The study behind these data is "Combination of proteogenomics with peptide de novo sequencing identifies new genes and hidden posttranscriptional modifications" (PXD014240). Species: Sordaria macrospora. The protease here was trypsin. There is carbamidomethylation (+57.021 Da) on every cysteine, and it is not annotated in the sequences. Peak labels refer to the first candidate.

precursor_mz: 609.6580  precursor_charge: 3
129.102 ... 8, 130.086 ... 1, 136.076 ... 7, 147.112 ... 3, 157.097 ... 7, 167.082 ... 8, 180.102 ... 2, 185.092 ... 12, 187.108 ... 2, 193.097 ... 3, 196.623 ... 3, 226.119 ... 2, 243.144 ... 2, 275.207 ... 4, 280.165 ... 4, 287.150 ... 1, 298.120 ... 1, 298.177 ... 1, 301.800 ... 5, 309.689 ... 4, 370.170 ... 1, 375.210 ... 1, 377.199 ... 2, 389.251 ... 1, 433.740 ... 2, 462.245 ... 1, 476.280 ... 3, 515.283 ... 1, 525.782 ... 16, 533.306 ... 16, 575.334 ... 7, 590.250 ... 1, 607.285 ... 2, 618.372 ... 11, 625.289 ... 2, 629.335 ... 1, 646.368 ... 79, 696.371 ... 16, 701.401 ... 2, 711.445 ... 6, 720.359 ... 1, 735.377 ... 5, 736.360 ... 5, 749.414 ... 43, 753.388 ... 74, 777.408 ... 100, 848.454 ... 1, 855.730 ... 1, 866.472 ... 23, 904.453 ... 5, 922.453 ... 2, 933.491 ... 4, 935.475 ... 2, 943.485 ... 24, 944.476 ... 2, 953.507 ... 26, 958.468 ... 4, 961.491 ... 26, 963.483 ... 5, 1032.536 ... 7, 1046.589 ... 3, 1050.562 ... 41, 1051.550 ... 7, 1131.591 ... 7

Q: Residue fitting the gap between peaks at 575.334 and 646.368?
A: Gap: 71.034 | Match: alanine (A) | Residue mass: 71.037

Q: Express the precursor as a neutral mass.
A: 1825.952 Da, obtained as 3 × (m/z − 1.00728).

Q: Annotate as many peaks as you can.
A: 147.112 (y1 +K); 275.207 (y2 +K); 389.251 (y3 +N); 476.280 (y4 +S); 533.306 (y5 +G); 696.371 (y6 +Y); 753.388 (y7 +G); 377.199 (y7^2+); 866.472 (y8 +I); 433.740 (y8^2+); 953.507 (y9 +S); 1050.562 (y10 +P); 525.782 (y10^2+); 462.245 (b4); 575.334 (b5 +L); 646.368 (b6 +A); 777.408 (b7 +M); 961.491 (b9 +PS); 1131.591 (b11 +IG); 129.102 (y1-18); 130.086 (y1-17); 735.377 (y7-18); 736.360 (y7-17); 848.454 (y8-18); 1032.536 (y10-18); 287.150 (b2-17); 629.335 (b6-17); 943.485 (b9-18); 944.476 (b9-17); 618.372 (a6); 749.414 (a7); 933.491 (a9); 157.097 (PS-28 internal); 167.082 (PS-18 internal); 185.092 (PS internal); 243.144 (NK internal); 280.165 (PSI-18 internal); 298.177 (PSI internal); 136.076 (imm(Y))

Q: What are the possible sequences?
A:
1) FRGTLAMPSIGYGSNKK - high, 99%